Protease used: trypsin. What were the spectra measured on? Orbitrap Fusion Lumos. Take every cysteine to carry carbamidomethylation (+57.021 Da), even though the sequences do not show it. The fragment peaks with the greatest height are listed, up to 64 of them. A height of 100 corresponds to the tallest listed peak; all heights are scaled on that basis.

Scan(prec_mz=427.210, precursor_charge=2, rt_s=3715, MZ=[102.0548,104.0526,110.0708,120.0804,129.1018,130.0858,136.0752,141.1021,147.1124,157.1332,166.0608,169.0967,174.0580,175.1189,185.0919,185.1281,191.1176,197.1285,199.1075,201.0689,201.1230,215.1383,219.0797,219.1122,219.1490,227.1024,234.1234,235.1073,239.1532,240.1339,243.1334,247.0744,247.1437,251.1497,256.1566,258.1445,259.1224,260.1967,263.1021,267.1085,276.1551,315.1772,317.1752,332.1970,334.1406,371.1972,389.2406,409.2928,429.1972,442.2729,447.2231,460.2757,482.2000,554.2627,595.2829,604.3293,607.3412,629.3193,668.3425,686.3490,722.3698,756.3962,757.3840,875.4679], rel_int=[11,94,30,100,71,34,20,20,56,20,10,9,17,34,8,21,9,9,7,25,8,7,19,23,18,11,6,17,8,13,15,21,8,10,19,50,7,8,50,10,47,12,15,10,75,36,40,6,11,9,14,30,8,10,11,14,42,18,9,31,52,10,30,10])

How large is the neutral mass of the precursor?
852.405 Da. Working: subtract the proton mass 1.00728 from the m/z, then multiply by 2.

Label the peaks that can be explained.
147.1124 y1 +K
276.1551 y2 +E
389.2406 y3 +L
460.2757 y4 +A
607.3412 y5 +F
722.3698 y6 +D
247.0744 b2 +MD
129.1018 y1-H2O
130.0858 y1-NH3
258.1445 y2-H2O
219.0797 a2
332.1970 internal FAL
334.1406 internal DFA
447.2231 internal DFAL
102.0548 imm(E)
104.0526 imm(M)
120.0804 imm(F)

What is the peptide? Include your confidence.
MDFALEK
P(correct): 99%
Alternative assignments: -

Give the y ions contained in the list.
y1, y2, y3, y4, y5 and y6.

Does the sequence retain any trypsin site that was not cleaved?
The peptide contains none.

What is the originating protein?
Major facilitator superfamily (MFS) profile domain-containing protein (g.15113, A0A1B6FR82, Cuerna arida), residues 36 to 42.

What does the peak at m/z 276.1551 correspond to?
The signal at m/z 276.1551 is annotated y2: the last 2 residues (EK), charge 1+.